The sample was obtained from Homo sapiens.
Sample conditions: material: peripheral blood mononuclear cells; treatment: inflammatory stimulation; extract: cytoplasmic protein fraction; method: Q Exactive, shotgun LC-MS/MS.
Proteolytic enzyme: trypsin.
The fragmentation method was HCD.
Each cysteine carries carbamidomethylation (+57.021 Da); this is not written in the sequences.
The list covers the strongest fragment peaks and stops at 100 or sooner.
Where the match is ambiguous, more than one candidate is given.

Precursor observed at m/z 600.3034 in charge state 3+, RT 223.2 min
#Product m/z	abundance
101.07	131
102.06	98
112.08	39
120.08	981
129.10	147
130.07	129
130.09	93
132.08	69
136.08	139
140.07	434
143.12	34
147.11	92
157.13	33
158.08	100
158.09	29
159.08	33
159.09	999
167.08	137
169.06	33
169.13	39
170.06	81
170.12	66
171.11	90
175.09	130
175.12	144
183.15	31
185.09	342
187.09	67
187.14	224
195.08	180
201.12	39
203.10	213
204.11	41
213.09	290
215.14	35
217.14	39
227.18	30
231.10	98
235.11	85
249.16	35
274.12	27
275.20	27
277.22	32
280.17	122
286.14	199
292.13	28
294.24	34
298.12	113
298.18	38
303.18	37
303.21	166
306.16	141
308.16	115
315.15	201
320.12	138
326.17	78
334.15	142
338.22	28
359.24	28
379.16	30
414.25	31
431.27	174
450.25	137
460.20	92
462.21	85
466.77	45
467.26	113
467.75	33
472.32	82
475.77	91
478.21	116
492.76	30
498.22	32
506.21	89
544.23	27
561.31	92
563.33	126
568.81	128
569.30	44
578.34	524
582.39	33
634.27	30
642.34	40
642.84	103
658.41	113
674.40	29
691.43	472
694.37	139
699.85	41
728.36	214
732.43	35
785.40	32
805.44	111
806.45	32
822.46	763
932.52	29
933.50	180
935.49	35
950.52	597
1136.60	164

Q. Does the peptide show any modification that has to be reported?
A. None to report.

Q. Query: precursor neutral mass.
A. Mass (neutral) 1797.888 Da, computed as (m/z − 1.00728) × 3.

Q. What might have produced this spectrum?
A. ETIGDFWQMIFQRK
Confidence: secure, 99%

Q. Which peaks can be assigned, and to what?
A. 101.07 imm(Q), 102.06 a(1), 120.08 imm(F), 129.10 y(1)-H2O, 130.09 y(1)-NH3, 143.12 int. IG-CO, 147.11 y(1), 159.09 imm(W), 171.11 int. IG, 187.14 int. TI-CO, 203.10 a(2), 213.09 b(2)-H2O, 215.14 int. TI, 231.10 b(2), 286.14 int. IGD, 303.21 y(2), 306.16 int. FW-CO, 315.15 int. WQ, 320.12 int. GDF, 326.17 b(3)-H2O, 334.15 int. FW, 414.25 y(3)-NH3, 431.27 y(3), 462.21 int. FWQ, 467.26 y(7)-NH3 2+, 475.77 y(7) 2+, 498.22 b(5)-H2O, 506.21 int. GDFW, 561.31 y(4)-NH3, 568.81 y(8) 2+, 578.34 y(4), 642.34 y(9) 2+, 674.40 y(5)-NH3, 691.43 y(5), 699.85 y(10) 2+, 728.36 y(11) 2+, 805.44 y(6)-NH3, 822.46 y(6), 933.50 y(7)-NH3, 950.52 y(7), 1136.60 y(8)